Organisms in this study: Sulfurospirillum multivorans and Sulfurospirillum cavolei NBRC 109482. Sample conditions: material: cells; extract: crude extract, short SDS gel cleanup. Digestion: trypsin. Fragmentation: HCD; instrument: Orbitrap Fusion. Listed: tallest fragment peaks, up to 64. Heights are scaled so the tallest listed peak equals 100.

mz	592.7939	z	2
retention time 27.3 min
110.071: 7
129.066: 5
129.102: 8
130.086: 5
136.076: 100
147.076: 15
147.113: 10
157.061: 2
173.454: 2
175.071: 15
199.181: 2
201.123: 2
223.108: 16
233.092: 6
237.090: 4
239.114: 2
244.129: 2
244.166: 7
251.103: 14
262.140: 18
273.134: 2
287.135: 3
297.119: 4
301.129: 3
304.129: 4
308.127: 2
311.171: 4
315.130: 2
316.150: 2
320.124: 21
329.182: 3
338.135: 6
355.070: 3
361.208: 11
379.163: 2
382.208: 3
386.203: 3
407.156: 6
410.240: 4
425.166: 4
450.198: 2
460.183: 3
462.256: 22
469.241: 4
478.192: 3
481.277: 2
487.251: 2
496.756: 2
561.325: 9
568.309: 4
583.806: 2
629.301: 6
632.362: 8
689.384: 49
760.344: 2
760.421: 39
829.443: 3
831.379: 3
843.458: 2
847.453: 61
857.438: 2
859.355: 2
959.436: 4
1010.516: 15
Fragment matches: 147.113 [y1 +K] | 262.140 [y2 +D] | 361.208 [y3 +V] | 462.256 [y4 +T] | 561.325 [y5 +V] | 632.362 [y6 +A] | 689.384 [y7 +G] | 760.421 [y8 +A] | 847.453 [y9 +S] | 1010.516 [y10 +Y] | 175.071 [b2 +SS] | 338.135 [b3 +Y] | 425.166 [b4 +S] | 129.102 [y1-H2O] | 130.086 [y1-NH3] | 244.129 [y2-H2O] | 829.443 [y9-H2O] | 496.756 [y10-H2O²⁺] | 157.061 [b2-H2O] | 320.124 [b3-H2O] | 407.156 [b4-H2O] | 478.192 [b5-H2O] | 147.076 [a2] | 129.066 [internal AG] | 201.123 [internal VT] | 223.108 [internal SY-CO] | 233.092 [internal SY-H2O] | 251.103 [internal SY] | 287.135 [internal SAGA] | 316.150 [internal TVD] | 329.182 [internal GAVT] | 379.163 [internal YSAG] | 136.076 [Imm-Y]
ID: SSYSAGAVTVDK
Assignment confidence: 0.99
Intensity explained: 83% | Cleavages seen: 10 of 11 | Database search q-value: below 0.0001 | Neutral mass: 1183.573 Da | Residues whose order the peaks leave open: none